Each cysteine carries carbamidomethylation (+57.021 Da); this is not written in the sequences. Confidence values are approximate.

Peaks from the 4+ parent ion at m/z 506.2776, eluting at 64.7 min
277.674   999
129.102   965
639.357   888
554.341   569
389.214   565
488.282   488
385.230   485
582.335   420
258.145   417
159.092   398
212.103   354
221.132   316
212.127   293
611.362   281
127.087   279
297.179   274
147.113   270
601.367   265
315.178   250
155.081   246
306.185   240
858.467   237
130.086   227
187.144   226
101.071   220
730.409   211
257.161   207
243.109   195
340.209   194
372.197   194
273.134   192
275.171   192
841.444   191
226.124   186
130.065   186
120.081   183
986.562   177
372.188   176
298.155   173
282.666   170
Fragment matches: 101.07 (Q immonium); 127.09 (int(GP-CO)); 129.10 (y1-H2O); 130.09 (y1-NH3); 147.11 (y1); 155.08 (int(GP)); 159.09 (W immonium); 212.10 (int(PN)); 226.12 (b5-H2O 2+); 243.11 (int(NQ)); 257.16 (y2-H2O); 258.15 (y2-NH3); 275.17 (y2); 282.67 (b6-H2O 2+); 298.16 (b3-NH3); 315.18 (b3); 372.19 (y3-NH3); 372.20 (b4); 389.21 (y3); 488.28 (y4); 554.34 (a6); 582.34 (b6); 601.37 (y5); 611.36 (a7); 639.36 (b7); 730.41 (y6); 841.44 (y7-NH3); 858.47 (y7); 986.56 (y8)
Peptide: TGRGPLGPNWKQELVNQK
How sure: 99%
Modified residues: none
Theoretical neutral mass: 2021.0807 Da
Mass error: +0.3 ppm
Share of listed intensity explained: 72%
Cleavages seen: 12 of 17
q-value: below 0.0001
Source protein: Phosphatidylinositol transfer protein alpha isoform (Pitpna, P53810)
Position in protein: 169-186
Organism: Mus musculus
Precursor neutral mass: 2021.081 Da

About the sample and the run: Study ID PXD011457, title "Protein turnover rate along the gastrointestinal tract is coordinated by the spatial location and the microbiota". The biological material was derived from Mus musculus. Recorded for this sample: fraction: SAX fraction pH 11. Digestion: trypsin. Tandem mass spectra were obtained by HCD.